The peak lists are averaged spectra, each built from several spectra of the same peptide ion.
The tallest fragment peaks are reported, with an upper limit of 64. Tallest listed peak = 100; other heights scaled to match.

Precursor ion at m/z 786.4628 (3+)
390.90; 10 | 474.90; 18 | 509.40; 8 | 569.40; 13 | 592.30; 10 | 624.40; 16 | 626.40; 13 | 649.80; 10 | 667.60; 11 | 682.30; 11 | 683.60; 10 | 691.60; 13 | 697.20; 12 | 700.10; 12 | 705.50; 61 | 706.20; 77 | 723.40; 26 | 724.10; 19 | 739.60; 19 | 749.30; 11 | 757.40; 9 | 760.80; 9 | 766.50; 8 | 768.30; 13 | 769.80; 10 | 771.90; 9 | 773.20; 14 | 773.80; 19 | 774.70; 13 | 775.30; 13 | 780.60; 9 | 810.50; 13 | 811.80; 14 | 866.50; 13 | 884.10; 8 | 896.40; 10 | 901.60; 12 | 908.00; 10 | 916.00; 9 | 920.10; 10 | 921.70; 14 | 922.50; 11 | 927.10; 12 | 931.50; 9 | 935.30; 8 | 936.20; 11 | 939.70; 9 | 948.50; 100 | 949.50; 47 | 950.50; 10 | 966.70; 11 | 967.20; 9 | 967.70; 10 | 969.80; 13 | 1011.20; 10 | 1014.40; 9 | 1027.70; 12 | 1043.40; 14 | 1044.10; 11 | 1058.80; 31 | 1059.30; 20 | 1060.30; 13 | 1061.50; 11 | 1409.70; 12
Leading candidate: LKLASILAKLMNLPAPNPEAPR - near certain, 99%
Modified residues: none
Chemical formula: C107H185N29O28S
Matched intensity: 39%
Backbone bonds with an ion: 9 of 21
Order not fixed by the main ion series: L1-K2, L3-A4, S5-I6, K9-L13, P14-A15, P16-N17, P18-A20, P21-R22
Assignments: y7^2+ = 390.90, y9^2+ = 474.90, y5 = 569.40, b6 = 626.40, b13^2+ = 705.50, b7 = 739.60, b8 = 810.50, y16^2+ = 866.50, b9-17 = 921.70, y9-17 = 931.50, y9 = 948.50, y9 M+1 = 949.50, y18^2+ = 966.70, b20^2+ = 1044.10, y20^2+ = 1058.80, b13 = 1409.70

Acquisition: The sample material stems from Escherichia coli. Fragmentation technique: CID. MS2 resolution: low (0.5 m/z tolerance).